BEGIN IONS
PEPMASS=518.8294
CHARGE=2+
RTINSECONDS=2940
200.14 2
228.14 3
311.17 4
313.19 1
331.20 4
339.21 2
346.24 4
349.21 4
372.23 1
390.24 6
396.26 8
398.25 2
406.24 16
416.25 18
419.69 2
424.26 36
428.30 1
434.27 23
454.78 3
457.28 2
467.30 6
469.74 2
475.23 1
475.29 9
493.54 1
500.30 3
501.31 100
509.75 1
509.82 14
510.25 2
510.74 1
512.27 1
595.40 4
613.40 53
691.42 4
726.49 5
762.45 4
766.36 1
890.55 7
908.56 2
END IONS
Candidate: [-17.0265]-QAKLPGIAKK
Confidence: confident
Calculated monoisotopic mass: 1035.6441 Da
Mass error: +0.2 ppm
Explained intensity: 44%
Organism: Homo sapiens
Observed mass: 1035.644 Da
Order not fixed by the main ion series: Q1-K3, P5-I7
Interpreted peaks:
* 613.40 = y6
* 424.26 = b4
* 406.24 = b4-H2O
* 509.82 = prec-H2O++
* 396.26 = a4
* 890.55 = b9
* 467.30 = int PGIAK
* 726.49 = y7
* 311.17 = b3
* 762.45 = b8
* 691.42 = b7
* 346.24 = y3

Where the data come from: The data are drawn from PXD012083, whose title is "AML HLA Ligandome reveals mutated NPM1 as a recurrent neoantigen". organism=Homo sapiens. Conditions of this sample: material: peripheral blood mononuclear cells; clinical group: acute myeloid leukemia; extract: HLA-bound peptides (immunoprecipitation). No protease was used to prepare these peptides. Fragmentation | CID.